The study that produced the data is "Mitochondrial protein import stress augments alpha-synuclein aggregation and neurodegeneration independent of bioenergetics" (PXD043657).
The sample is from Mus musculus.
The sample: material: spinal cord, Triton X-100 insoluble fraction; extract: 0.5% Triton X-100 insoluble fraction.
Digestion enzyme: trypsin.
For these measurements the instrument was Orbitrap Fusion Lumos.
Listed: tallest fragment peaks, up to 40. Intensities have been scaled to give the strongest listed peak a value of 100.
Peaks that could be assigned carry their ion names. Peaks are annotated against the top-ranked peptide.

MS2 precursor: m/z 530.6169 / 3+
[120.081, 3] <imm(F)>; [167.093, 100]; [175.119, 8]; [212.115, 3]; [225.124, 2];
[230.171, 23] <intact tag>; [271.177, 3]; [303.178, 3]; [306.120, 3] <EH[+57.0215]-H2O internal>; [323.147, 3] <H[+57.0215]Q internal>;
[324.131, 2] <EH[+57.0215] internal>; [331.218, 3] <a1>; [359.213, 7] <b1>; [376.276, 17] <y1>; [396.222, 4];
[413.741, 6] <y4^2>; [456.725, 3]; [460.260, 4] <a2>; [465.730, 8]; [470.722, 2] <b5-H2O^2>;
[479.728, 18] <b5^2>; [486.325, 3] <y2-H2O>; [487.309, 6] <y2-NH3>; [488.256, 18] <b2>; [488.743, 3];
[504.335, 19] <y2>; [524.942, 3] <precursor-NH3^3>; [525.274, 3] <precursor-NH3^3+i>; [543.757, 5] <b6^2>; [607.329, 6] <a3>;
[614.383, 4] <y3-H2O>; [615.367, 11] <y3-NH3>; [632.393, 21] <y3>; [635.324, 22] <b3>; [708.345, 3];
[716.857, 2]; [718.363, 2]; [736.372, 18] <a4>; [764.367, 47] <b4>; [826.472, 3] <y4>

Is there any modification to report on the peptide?
Yes, record a TMT 6/10/11-plex tag on the N-terminus, carbamidomethylation on H5 and a TMT 6/10/11-plex tag on K8.

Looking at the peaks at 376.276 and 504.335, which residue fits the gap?
Gap: 128.059 | Match: glutamine (Q) | Residue mass: 128.059

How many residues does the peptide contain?
Residues: 8.

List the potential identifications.
* [+229.1629]-EEFEH[+57.0215]QQK[+229.1629] [0.90]

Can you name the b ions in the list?
b1, b2, b3, b4, b5 and b6.

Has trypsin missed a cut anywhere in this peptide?
No missed sites.